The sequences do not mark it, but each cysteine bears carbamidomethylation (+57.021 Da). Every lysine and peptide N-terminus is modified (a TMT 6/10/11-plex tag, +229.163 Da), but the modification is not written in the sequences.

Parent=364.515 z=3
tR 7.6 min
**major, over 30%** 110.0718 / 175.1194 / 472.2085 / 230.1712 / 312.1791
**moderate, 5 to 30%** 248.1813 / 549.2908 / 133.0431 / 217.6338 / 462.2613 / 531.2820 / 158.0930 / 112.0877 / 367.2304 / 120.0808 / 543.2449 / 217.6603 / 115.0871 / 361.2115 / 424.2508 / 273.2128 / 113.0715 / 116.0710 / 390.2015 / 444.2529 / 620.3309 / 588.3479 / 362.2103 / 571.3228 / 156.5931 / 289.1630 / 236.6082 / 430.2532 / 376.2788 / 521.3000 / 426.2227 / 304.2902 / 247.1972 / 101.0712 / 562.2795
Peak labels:
ion	m/z
immonium H	110.07
y1	175.12
y3	472.21
tag ion	230.17
y2	312.18
b3	549.29
immonium C(cam)	133.04
b2	462.26
b3-H2O	531.28
y1-NH3	158.09
immonium R-NH3	112.09
y4	543.24
b1	361.21
b2-H2O	444.25
b4	620.33
y2++	156.59
y3++	236.61
a3	521.30
Candidate: MTSACHR - 0.99
Mods: only the fixed ones | Chemical formula: C40[13C]4H75N14[15N]O13S2 | Monoisotopic mass: 1090.5215 Da | Matched intensity: 65% | Species: Rattus norvegicus | Observed mass: 1090.523 Da

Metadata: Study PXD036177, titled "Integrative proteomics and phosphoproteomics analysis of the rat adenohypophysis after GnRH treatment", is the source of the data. Origin (species): Rattus norvegicus. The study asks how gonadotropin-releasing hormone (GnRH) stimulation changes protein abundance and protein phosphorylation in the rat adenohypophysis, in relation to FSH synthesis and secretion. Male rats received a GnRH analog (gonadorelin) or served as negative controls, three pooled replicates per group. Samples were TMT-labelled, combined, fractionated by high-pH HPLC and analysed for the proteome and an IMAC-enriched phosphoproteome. Conditions of this sample: material: adenohypophysis; multiplexed conditions: negative control and GnRH (gonadorelin) treated. The proteins were cleaved with trypsin. The peptide ions were fragmented by HCD; the mass spectrometer was Q Exactive HF.